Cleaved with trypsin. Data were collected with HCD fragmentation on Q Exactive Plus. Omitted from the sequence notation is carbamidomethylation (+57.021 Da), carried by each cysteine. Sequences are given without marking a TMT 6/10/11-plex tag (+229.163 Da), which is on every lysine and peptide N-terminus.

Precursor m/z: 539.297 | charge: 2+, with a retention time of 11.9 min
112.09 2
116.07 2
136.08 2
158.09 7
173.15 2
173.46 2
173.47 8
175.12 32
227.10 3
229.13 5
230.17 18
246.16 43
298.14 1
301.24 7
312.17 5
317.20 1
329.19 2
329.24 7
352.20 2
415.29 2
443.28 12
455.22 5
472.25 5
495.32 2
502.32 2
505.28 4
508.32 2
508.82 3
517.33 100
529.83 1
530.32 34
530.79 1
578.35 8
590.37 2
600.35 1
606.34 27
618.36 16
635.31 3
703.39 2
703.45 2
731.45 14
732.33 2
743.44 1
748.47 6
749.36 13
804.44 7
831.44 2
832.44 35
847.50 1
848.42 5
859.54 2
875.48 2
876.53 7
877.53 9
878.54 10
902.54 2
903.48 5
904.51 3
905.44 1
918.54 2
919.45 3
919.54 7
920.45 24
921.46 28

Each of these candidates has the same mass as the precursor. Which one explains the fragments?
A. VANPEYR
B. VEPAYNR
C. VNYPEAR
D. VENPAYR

C. Matched ions (b and y): 4 for A, 4 for B, 11 for C and 4 for D.

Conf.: very high, 99%
Labelled peaks: immonium R-NH3 (112.09), immonium Y (136.08), y1-NH3 (158.09), y1 (175.12), y2-NH3 (229.13), intact tag (230.17), y2 (246.16), internal PEA (298.14), a1 (301.24), b1 (329.24), a2 (415.29), b2 (443.28), y4-NH3 (455.22), y4 (472.25), precursor-NH3++ (530.79), a3 (578.35), b3 (606.34), y5 (635.31), b4 (703.39), y6-NH3 (732.33), y6 (749.36), b5 (832.44), a6 (875.48), b6 (903.48)